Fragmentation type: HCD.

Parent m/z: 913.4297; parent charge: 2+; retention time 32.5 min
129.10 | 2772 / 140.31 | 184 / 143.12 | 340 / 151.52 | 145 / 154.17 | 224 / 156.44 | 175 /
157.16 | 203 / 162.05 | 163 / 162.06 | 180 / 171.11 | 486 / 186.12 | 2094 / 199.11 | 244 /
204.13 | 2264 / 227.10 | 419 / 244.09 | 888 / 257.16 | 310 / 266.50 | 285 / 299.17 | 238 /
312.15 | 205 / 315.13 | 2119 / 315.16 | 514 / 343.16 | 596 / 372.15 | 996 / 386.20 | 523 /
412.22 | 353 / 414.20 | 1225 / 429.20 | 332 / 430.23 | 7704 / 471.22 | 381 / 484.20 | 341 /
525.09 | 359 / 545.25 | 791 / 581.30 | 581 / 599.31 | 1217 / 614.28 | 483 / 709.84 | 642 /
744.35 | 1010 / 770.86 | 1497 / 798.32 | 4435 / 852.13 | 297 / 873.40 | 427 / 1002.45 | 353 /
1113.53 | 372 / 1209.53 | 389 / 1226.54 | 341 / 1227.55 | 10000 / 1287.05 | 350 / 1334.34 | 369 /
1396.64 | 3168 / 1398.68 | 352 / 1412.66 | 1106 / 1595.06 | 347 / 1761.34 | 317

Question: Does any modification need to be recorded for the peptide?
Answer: No.

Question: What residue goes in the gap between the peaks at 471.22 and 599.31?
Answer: Gap: 128.09 | Match: lysine (K) | Residue mass: 128.09

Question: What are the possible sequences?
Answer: AVDGAGKPGAEEAQDPEGK
Match confidence: 0.99

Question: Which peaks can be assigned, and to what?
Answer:
y1-18	129.10
a2	143.12
b2	171.11
y2-18	186.12
internal PE-28	199.11
y2	204.13
internal PE	227.10
internal QD	244.09
internal AGK	257.16
internal AQD	315.13
y3-18	315.16
b4	343.16
a5	386.20
y4-18	412.22
b5	414.20
y4	430.23
b6	471.22
internal PGAEE	484.20
y5	545.25
b7-18	581.30
b7	599.31
y12^2+	614.28
y7	744.35
y16^2+	770.86
y8	873.40
y9	1002.45
y12-18	1209.53
y12	1227.55
b15	1396.64
y14	1412.66

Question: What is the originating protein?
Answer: Chromogranin-A (CHGA, P10645), residues 276 to 294.

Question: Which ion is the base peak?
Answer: The ion at m/z 1227.55 is y12, corresponding to the last 12 residues (PGAEEAQDPEGK), charge 1+.

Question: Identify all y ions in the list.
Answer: y2, y4, y5, y7, y8, y9, y12, y14 and y16.

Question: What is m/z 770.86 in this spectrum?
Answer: Assignment for m/z 770.86: y16^2+, i.e. the last 16 residues (GAGKPGAEEAQDPEGK), charge 2+.